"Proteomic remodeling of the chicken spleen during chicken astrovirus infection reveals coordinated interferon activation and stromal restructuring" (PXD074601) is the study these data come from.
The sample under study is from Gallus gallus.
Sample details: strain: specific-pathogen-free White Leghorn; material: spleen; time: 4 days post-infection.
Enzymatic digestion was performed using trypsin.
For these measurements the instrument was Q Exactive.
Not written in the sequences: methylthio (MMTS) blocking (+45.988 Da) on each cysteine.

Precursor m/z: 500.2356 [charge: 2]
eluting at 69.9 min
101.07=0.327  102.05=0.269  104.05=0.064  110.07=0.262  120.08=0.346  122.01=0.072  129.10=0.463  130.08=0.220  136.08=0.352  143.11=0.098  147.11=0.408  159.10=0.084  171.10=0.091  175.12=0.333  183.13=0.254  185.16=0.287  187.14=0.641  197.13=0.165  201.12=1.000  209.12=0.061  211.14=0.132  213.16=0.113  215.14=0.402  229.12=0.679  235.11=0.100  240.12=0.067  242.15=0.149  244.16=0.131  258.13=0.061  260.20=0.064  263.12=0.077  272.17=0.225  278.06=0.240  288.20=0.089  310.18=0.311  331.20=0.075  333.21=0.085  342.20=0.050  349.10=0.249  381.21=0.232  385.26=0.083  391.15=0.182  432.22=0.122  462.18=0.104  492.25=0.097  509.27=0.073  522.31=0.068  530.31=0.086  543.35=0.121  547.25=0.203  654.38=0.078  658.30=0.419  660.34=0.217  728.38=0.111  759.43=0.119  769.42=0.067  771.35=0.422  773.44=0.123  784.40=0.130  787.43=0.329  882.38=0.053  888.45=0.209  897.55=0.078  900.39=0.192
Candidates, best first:
  VEICQAYK (confident)
Chemical formula: C43H70N10O13S2 | Precursor mass error: +0.1 ppm | Backbone bonds with an ion: 7 of 7 | Neutral mass: 998.457 Da | Residues the ladder does not order: none
Labelled peaks: y1 +K (147.11), y2 +Y (310.18), y3 +A (381.21), y4 +Q (509.27), y6 +IC (771.35), y7 +E (900.39), b2 +VE (229.12), b3 +I (342.20), y4-NH3 (492.25), a2 (201.12), ICQ internal (391.15), ICQA internal (462.18), Imm-Q (101.07), Imm-E (102.05), Imm-Y (136.08)